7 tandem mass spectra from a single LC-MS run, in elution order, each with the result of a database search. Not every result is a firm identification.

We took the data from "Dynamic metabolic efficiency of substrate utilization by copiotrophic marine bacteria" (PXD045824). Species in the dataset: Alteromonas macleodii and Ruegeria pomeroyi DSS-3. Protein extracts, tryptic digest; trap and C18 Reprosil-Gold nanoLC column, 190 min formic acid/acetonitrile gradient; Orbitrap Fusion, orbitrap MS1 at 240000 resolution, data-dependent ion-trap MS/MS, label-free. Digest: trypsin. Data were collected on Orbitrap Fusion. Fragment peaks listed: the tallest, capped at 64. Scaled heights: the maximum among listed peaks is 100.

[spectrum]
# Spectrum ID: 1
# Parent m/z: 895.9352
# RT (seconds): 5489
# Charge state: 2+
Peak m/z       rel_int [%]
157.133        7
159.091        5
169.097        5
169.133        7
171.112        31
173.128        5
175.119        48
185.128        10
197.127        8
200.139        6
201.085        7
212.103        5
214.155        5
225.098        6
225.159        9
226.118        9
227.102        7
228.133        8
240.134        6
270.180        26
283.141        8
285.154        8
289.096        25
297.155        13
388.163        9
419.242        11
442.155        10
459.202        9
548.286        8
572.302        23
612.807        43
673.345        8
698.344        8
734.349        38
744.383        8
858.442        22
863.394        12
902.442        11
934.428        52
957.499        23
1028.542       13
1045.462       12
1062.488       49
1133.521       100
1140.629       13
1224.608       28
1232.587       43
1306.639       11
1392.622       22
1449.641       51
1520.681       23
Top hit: IGVAGC(cam)VAQAEGEEIMR picked at isotope +1 (prob. 99%)
Peak annotations: 175.119 (y1 +R) | 419.242 (y3 +IM) | 548.286 (y4 +E) | 734.349 (y6 +GE) | 863.394 (y7 +E) | 934.428 (y8 +A) | 1062.488 (y9 +Q) | 1133.521 (y10 +A) | 1232.587 (y11 +V) | 1392.622 (y12 +C(cam)) | 1449.641 (y13 +G) | 1520.681 (y14 +A) | 171.112 (b2 +IG) | 270.180 (b3 +V) | 459.202 (y8-NH3++) | 1045.462 (y9-NH3) | 201.085 (int(AE)) | 228.133 (int(GVA)) | 285.154 (int(GVAG)) | 289.096 (int(AGC(cam))) | 388.163 (int(VAGC(cam)))

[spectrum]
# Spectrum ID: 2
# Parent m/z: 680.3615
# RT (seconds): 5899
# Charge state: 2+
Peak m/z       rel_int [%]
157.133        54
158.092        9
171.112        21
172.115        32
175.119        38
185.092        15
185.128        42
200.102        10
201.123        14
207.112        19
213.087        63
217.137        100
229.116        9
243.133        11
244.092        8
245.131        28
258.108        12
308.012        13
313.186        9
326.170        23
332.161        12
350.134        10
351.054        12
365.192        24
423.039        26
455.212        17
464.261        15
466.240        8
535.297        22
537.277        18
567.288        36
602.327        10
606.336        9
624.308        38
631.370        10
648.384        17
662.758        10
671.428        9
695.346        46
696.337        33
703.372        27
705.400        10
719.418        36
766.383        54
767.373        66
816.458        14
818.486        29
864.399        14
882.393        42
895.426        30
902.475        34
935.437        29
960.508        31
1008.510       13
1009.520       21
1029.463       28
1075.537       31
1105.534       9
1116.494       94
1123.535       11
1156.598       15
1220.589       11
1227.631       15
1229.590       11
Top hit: GLLDGSLTENIAR picked at isotope +1 (prob. 85%)
Peak annotations: 175.119 (y1 +R) | 602.327 (y5) | 703.372 (y6 +T) | 816.458 (y7 +L) | 960.508 (y9 +GS) | 1075.537 (y10 +D) | 171.112 (b2 +GL) | 158.092 (y1-NH3)

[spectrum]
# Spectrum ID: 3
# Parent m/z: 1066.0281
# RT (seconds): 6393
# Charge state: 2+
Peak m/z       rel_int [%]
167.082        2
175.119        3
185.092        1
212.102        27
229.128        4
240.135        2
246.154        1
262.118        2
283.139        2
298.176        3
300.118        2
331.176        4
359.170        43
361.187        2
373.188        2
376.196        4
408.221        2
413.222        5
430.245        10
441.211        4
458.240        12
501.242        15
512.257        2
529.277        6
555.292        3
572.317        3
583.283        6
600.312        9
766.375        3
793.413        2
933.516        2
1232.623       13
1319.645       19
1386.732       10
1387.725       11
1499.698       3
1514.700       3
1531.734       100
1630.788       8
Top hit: AAPNFVPDSPAAAEYAAEIAR (prob. 90%)
Peak annotations: 175.119 (y1 +R) | 246.154 (y2 +A) | 793.413 (y7) | 1232.623 (y12) | 1319.645 (y13 +S) | 1531.734 (y15 +PD) | 766.375 (y15++) | 1630.788 (y16 +V) | 240.135 (b3 +AAP) | 501.242 (b5 +NF) | 600.312 (b6 +V) | 229.128 (y2-NH3) | 1514.700 (y15-NH3) | 583.283 (b6-NH3) | 572.317 (a6) | 167.082 (int(SP-H2O)) | 185.092 (int(SP)) | 212.102 (int(PN)) | 262.118 (int(NF)) | 283.139 (int(APN)) | 300.118 (int(PDS)) | 359.170 (int(PNF)) | 361.187 (int(NFV)) | 458.240 (int(PNFV)) | 555.292 (int(PNFVP))

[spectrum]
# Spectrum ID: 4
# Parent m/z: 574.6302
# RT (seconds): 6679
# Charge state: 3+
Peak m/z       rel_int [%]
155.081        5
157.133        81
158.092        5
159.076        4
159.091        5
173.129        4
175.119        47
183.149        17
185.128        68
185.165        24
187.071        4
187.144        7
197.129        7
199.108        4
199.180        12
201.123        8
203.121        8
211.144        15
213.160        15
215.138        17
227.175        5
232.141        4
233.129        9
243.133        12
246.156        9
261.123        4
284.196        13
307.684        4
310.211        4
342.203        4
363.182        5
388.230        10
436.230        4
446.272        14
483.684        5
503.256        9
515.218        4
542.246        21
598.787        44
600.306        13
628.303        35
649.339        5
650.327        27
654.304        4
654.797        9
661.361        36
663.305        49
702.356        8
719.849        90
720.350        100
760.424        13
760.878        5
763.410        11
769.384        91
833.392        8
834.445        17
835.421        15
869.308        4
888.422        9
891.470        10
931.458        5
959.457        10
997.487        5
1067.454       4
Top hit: ALVLELPEGENVNFR with a sodium ion in place of a proton (+21.982 Da) (unlocalised) (prob. 90%)
Peak annotations: 175.119 (y1 +R) | 436.230 (y3 +NF) | 649.339 (y5 +NV) | 542.246 (y9++) | 598.787 (y10++ +L) | 663.305 (y11++ +E) | 719.849 (y12++ +L) | 769.384 (y13++ +V) | 185.128 (b2 +AL) | 284.196 (b3 +V) | 158.092 (y1-NH3) | 654.304 (y11-H2O++) | 654.797 (y11-NH3++) | 157.133 (a2) | 159.076 (int(GE-CO)) | 183.149 (int(LP-CO)) | 185.165 (int(LV-CO)) | 187.071 (int(GE)) | 211.144 (int(LP)) | 213.160 (int(LV)) | 215.138 (int(LE-CO)) | 243.133 (int(LE)) | 342.203 (int(VLE)) | 720.350 (y12++ isotope)

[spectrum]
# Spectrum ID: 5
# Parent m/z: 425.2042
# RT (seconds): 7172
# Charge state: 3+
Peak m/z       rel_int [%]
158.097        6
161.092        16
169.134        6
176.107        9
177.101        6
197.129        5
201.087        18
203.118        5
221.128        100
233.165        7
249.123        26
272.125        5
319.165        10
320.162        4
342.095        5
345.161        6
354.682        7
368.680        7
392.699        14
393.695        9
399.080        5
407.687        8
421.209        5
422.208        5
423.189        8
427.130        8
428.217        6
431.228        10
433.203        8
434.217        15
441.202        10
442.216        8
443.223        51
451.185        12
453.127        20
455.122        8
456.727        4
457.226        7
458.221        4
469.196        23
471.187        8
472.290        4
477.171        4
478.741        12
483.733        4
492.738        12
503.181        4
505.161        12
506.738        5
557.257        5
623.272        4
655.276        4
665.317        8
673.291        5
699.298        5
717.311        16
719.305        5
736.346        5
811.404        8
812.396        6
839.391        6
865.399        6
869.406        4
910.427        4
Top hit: unidentified

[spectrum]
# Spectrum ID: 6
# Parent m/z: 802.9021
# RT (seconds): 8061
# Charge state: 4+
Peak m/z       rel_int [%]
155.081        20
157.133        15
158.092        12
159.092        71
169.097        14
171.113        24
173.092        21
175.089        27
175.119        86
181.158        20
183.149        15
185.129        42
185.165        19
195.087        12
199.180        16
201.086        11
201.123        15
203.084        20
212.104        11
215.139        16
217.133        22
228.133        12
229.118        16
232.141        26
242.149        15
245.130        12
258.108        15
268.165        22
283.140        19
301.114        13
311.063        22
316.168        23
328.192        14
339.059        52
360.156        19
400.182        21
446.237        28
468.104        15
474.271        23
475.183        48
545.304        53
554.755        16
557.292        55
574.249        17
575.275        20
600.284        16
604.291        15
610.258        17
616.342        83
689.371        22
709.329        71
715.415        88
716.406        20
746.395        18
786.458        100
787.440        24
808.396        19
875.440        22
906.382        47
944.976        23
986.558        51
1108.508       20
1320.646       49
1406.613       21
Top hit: GHETGQVVGDQVLPFDDVEQASIAVAALEGR picked at isotope +1 (prob. 90%) or GHETGQVVGDQVLPFDDVEQ(deam)ASIAVAALEGR (prob. 5%)
Peak annotations for the leading candidate: 175.119 (y1 +R) | 232.141 (y2 +G) | 474.271 (y4 +LE) | 545.304 (y5 +A) | 616.342 (y6 +A) | 715.415 (y7 +V) | 786.458 (y8 +A) | 986.558 (y10 +SI) | 195.087 (b2 +GH) | 610.258 (b6) | 709.329 (b7 +V) | 808.396 (b8 +V) | 1108.508 (b11 +GDQ) | 554.755 (b11++) | 604.291 (b12++ +V) | 1320.646 (b13 +L) | 158.092 (y1-NH3) | 157.133 (int(IA-CO)) | 171.113 (int(AV)) | 185.129 (int(IA)) | 201.123 (int(SI)) | 217.133 (int(PF-CO)) | 228.133 (int(QV)) | 229.118 (int(VE)) | 242.149 (int(AVA)) | 245.130 (int(PF)) | 258.108 (int(EQ)) | 301.114 (int(GDQ)) | 360.156 (int(PFD)) | 400.182 (int(VGDQ)) | 475.183 (int(PFDD)) | 574.249 (int(PFDDV))

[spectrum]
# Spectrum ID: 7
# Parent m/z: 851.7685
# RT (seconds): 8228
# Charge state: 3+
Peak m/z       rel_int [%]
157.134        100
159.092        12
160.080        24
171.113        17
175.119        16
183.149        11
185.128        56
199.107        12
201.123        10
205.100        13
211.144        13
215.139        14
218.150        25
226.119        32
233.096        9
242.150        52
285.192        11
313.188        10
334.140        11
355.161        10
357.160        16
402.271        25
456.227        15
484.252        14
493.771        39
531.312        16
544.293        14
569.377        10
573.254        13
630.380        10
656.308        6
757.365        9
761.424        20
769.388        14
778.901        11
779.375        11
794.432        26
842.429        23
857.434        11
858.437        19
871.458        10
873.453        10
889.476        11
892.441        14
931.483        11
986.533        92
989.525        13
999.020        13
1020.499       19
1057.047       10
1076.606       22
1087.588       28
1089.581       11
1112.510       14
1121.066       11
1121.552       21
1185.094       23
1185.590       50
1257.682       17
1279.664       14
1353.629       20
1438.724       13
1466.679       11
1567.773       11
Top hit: ALGAEDSLIQFEGLTPQMVEALAK + a sodium ion in place of a proton (+21.982 Da) (site open) (prob. 90%)
Peak annotations: 218.150 (y2 +AK) | 402.271 (y4 +AL) | 531.312 (y5 +E) | 630.380 (y6 +V) | 761.424 (y7 +M) | 889.476 (y8 +Q) | 986.533 (y9 +P) | 493.771 (y9++) | 1087.588 (y10 +T) | 544.293 (y10++) | 1257.682 (y12 +GL) | 842.429 (y15++ +QFE(na)) | 999.020 (y18++ +SLI) | 1121.066 (y20++ +ED) | 1185.094 (y22++ +GA) | 185.128 (b2 +AL) | 242.150 (b3 +G) | 313.188 (b4 +A) | 757.365 (b8) | 1353.629 (b13) | 1567.773 (b15 +LT) | 201.123 (y2-NH3) | 871.458 (y8-H2O) | 769.388 (y14-H2O++) | 157.134 (a2) | 285.192 (a4) | 171.113 (int(LG)) | 199.107 (int(TP)) | 215.139 (int(LT)) | 226.119 (int(PQ)) | 357.160 (int(PQM)) | 456.227 (int(PQMV)) | 656.308 (int(PQMVEA)) | 1185.590 (y22++ isotope)